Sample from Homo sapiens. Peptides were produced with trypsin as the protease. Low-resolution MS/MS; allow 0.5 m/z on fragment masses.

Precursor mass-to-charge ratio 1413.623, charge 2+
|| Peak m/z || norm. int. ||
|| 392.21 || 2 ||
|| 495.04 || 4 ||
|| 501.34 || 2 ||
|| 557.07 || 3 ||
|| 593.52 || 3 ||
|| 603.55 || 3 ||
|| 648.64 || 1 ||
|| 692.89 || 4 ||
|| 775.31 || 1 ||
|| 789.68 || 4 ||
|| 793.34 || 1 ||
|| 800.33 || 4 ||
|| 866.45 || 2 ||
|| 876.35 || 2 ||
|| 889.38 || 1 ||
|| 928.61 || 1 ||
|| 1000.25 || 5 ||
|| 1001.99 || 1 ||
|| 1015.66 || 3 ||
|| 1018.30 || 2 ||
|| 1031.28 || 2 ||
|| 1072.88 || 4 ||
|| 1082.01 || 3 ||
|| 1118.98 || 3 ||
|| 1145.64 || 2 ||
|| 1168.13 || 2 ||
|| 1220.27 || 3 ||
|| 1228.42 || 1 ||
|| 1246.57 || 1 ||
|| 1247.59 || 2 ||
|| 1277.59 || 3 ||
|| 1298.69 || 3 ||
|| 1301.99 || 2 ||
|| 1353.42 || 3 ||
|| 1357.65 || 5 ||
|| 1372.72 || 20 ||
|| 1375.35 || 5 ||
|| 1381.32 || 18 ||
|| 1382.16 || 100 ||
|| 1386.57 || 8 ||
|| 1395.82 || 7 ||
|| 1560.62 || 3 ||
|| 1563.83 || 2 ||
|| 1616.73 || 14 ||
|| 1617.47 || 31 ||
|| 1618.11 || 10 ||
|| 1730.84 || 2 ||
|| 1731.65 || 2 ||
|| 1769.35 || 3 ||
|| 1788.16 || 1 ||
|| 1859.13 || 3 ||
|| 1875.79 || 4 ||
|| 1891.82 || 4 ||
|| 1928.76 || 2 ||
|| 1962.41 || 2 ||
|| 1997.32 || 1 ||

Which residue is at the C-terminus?
Residue: arginine (R).

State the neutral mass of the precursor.
2825.231 Da = 2 × (m/z − 1.00728).

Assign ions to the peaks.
[(889.38, "y(7)"), (1246.57, "y(10) +EVE"), (1616.73, "y(14)"), (866.45, "y(15)++ +D"), (1875.79, "y(17) +GS"), (1082.01, "y(20)++ +EAS"), (1168.13, "y(22)++ +TA"), (1357.65, "y(11)-NH3")]

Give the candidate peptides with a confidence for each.
1. [+42.0106]-SGSM[+15.9949]ATAEASGSDGKGQEVETSVTYYR: 99%

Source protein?
Cytochrome b5 type B (CYB5B, O43169), residues 2 to 28.